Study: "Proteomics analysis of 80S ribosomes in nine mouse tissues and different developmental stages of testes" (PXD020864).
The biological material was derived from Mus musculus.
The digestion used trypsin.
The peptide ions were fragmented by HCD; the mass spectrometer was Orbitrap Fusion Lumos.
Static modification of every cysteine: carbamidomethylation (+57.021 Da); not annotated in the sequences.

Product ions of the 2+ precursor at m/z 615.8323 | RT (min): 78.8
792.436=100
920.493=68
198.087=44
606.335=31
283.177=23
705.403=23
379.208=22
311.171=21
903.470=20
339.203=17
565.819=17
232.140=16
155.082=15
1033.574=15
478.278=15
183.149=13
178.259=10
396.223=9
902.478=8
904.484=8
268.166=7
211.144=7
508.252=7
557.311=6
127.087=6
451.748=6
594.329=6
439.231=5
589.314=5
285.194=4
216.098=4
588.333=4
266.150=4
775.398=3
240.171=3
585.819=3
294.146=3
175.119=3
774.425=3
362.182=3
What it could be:
1) [Carbamyl]-GPLQSVQVFGR (0.85)
Backbone bonds with an ion: 10 of 10
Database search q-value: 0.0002
Protein: Small ribosomal subunit protein uS9 (Rps16, P14131)
Species: Mus musculus
Precursor neutral mass: 1229.650 Da
Explained peaks: 175.12 (y1), 232.14 (y2), 379.21 (y3), 478.28 (y4), 606.34 (y5), 705.40 (y6), 792.44 (y7), 920.49 (y8), 1033.57 (y9), 565.82 (y10 2+), 198.09 (b2), 311.17 (b3), 439.23 (b4), 362.18 (y3-NH3), 589.31 (y5-NH3), 774.43 (y7-H2O), 902.48 (y8-H2O), 903.47 (y8-NH3), 451.75 (y8-H2O 2+), 557.31 (y10-NH3 2+), 508.25 (b5-H2O), 283.18 (a3), 183.15 (internal-PL-CO), 211.14 (internal-PL), 216.10 (internal-QS), 339.20 (internal-PLQ)